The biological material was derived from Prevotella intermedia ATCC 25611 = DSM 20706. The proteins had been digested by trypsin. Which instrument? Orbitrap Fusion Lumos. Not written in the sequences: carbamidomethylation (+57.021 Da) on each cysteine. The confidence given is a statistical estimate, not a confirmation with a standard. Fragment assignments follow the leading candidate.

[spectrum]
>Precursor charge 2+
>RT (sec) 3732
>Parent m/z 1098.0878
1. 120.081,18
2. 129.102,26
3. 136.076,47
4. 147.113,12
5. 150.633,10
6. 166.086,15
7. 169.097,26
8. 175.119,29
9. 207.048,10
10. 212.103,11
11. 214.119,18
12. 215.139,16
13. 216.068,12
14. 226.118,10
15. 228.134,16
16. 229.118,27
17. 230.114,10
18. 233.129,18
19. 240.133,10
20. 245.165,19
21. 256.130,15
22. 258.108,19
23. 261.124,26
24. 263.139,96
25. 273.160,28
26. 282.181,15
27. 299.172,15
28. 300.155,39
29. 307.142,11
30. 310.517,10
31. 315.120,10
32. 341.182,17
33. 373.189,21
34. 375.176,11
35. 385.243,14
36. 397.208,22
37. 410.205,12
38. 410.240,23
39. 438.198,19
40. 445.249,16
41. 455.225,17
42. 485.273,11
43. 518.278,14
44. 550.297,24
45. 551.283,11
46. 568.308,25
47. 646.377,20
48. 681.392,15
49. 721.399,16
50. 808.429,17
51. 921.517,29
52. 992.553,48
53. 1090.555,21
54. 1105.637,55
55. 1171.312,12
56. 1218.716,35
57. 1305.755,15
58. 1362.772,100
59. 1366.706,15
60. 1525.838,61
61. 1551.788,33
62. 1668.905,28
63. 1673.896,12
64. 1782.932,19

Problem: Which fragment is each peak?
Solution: imm Y at 136.08; y1 at 175.12; internal IN at 228.13; b2 at 229.12; internal NE(+14.02)-CO at 230.11; internal NE(+14.02) at 258.11; internal AIN at 299.17; b3 at 300.16; internal SILA at 385.24; y4 at 445.25; y6 at 721.40; y7 at 808.43; y8 at 921.52; y9 at 992.55; y10 at 1105.64; y11 at 1218.72; y12 at 1305.76; y13 at 1362.77; y14 at 1525.84; y15 at 1668.91; y16 at 1782.93

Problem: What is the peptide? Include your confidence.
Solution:
  LDAINE(+14.02)YGSILALSYIAAQR (highly likely)

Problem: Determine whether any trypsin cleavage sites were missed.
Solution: No.

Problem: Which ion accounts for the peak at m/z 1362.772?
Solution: m/z: 1362.772 | Ion: y13 | Description: the last 13 residues (GSILALSYIAAQR), charge 1+